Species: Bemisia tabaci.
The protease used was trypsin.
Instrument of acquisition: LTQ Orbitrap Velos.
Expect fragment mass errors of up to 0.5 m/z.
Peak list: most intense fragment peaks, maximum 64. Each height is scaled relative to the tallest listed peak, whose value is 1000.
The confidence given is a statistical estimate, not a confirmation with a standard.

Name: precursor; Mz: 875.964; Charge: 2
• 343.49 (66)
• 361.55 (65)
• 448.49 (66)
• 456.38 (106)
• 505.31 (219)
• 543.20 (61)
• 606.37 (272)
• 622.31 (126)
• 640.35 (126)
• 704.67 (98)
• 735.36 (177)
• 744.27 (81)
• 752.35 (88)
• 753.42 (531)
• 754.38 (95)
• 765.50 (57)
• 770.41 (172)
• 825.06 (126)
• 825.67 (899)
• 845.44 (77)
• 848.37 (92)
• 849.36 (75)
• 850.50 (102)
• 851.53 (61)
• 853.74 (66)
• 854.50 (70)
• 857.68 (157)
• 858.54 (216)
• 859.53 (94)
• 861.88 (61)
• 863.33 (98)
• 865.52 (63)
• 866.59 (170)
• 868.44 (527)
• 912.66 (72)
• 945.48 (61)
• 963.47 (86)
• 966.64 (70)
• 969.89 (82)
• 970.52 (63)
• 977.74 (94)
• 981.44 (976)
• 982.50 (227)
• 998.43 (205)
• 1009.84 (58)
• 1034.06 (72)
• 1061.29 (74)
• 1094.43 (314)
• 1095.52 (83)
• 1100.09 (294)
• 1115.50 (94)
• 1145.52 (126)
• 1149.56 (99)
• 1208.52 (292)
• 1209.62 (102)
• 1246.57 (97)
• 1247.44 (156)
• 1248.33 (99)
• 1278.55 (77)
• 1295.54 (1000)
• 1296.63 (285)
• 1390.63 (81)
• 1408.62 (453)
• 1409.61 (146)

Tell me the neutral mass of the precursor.
The expression (m/z − 1.00728) × 2 evaluates to 1749.913 Da.

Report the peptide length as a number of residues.
Its length is 17 residues.

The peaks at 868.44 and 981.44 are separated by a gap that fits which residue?
The residue matching the gap of 113.00 is leucine or isoleucine (L/I), residue mass 113.08.

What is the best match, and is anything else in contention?
ADGVISNLLDFTGSLTK
ID confidence: 0.99
Competing matches: none in contention

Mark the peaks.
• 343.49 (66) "none"
• 361.55 (65) "none"
• 448.49 (66) "none"
• 456.38 (106) "b5"
• 505.31 (219) "y5"
• 543.20 (61) "b6"
• 606.37 (272) "y6"
• 622.31 (126) "none"
• 640.35 (126) "b7-NH3"
• 704.67 (98) "none"
• 735.36 (177) "y7-H2O"
• 744.27 (81) "none"
• 752.35 (88) "b8-H2O"
• 753.42 (531) "y7"
• 754.38 (95) "y7 isotope"
• 765.50 (57) "none"
• 770.41 (172) "b8"
• 825.06 (126) "none"
• 825.67 (899) "none"
• 845.44 (77) "none"
• 848.37 (92) "none"
• 849.36 (75) "none"
• 850.50 (102) "none"
• 851.53 (61) "none"
• 853.74 (66) "none"
• 854.50 (70) "none"
• 857.68 (157) "none"
• 858.54 (216) "none"
• 859.53 (94) "none"
• 861.88 (61) "none"
• 863.33 (98) "none"
• 865.52 (63) "b9-H2O"
• 866.59 (170) "none"
• 868.44 (527) "y8"
• 912.66 (72) "none"
• 945.48 (61) "none"
• 963.47 (86) "y9-H2O"
• 966.64 (70) "none"
• 969.89 (82) "none"
• 970.52 (63) "a10"
• 977.74 (94) "none"
• 981.44 (976) "y9"
• 982.50 (227) "y9 isotope"
• 998.43 (205) "b10"
• 1009.84 (58) "none"
• 1034.06 (72) "none"
• 1061.29 (74) "none"
• 1094.43 (314) "y10"
• 1095.52 (83) "y10 isotope"
• 1100.09 (294) "none"
• 1115.50 (94) "none"
• 1145.52 (126) "b11"
• 1149.56 (99) "none"
• 1208.52 (292) "y11"
• 1209.62 (102) "y11 isotope"
• 1246.57 (97) "b12"
• 1247.44 (156) "none"
• 1248.33 (99) "none"
• 1278.55 (77) "y12-NH3"
• 1295.54 (1000) "y12"
• 1296.63 (285) "y12 isotope"
• 1390.63 (81) "b14"
• 1408.62 (453) "y13"
• 1409.61 (146) "y13 isotope"

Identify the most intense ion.
Peak m/z 1295.54 -> y12: the last 12 residues (SNLLDFTGSLTK), charge 1+.

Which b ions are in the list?
b5, b6, b8, b10, b11, b12 and b14.

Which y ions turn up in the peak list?
y5, y6, y7, y8, y9, y10, y11, y12 and y13.